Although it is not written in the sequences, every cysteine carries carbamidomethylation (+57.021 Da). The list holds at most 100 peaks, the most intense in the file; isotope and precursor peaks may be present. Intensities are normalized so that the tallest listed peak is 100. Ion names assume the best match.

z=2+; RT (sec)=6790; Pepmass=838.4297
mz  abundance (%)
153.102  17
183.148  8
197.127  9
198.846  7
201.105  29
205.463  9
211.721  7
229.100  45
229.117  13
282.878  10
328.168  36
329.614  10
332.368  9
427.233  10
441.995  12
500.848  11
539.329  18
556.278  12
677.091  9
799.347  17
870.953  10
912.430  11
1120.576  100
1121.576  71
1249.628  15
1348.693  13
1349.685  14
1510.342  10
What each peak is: a(2) = 201.105 | b(2) = 229.100 | VE internal = 229.117 | b(3) = 328.168 | b(4) = 427.233 | y(5) = 539.329 | b(5) = 556.278 | y(10) = 1120.576 | y(10) M+1 = 1121.576 | y(11) = 1249.628 | y(12) = 1348.693 | y(12) M+1 = 1349.685
Proposed sequence: PMVVEPFSSYPPLGR
Certainty: 90%
Chemical formula: C78H118N18O21S; Calculated monoisotopic mass: 1674.8440 Da; Precursor mass error: +0.5 ppm; Bond coverage: 5 of 14

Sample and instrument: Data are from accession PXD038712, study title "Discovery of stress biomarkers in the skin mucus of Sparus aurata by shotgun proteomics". The sample analysed here came from Sparus aurata. Conditions of this sample: material: skin mucus; treatment: hypoxia. The protease here was trypsin. Spectra were acquired on Q Exactive.